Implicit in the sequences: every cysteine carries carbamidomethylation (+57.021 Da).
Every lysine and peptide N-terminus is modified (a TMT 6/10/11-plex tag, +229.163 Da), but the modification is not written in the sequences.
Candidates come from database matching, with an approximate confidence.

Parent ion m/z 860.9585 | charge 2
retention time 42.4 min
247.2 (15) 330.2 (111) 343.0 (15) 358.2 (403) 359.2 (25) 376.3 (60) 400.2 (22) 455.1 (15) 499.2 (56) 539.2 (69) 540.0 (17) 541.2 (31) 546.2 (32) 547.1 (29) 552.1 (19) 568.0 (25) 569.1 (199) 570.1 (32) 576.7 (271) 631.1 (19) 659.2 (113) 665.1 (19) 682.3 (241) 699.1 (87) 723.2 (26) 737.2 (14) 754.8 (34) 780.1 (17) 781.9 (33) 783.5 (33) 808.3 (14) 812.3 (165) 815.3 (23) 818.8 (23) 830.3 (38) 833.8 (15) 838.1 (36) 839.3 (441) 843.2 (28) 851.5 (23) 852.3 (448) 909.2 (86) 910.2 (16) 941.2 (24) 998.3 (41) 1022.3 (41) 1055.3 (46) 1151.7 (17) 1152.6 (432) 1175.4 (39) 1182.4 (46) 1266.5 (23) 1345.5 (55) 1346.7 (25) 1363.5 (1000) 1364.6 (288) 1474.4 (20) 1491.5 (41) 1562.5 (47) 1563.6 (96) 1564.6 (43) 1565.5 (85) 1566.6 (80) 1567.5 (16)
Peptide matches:
- QPNPGGELCYK: very strong
Calculated monoisotopic mass: 1719.9020 Da; Explained intensity: 64%; Backbone bonds with an ion: 10 of 10; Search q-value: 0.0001; Measured neutral mass: 1719.902 Da; Order not fixed by the main ion series: none
Peaks accounted for:
y1 +K	376.3
y2 +Y	539.2
y3 +C	699.1
y4 +L	812.3
y5 +E	941.2
y6 +G	998.3
y7 +G	1055.3
y8 +P	1152.6
y8++	576.7
y9 +N	1266.5
y10 +P	1363.5
b1 +Q	358.2
b3 +PN	569.1
b5 +PG	723.2
b7 +GE	909.2
b8 +L	1022.3
b9 +C	1182.4
b3-NH3	552.1
a1	330.2
a3	541.2
y10++ or y3-NH3	682.3
y2 isotope	540.0
b3 isotope	570.1
b7 isotope	910.2
y10 isotope	1364.6

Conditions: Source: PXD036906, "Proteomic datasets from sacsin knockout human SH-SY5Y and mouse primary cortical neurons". Taxonomy: Mus musculus. enzyme=trypsin. The method of fragmentation was CID. Fragments were measured at unit resolution, so match them within 0.5 m/z.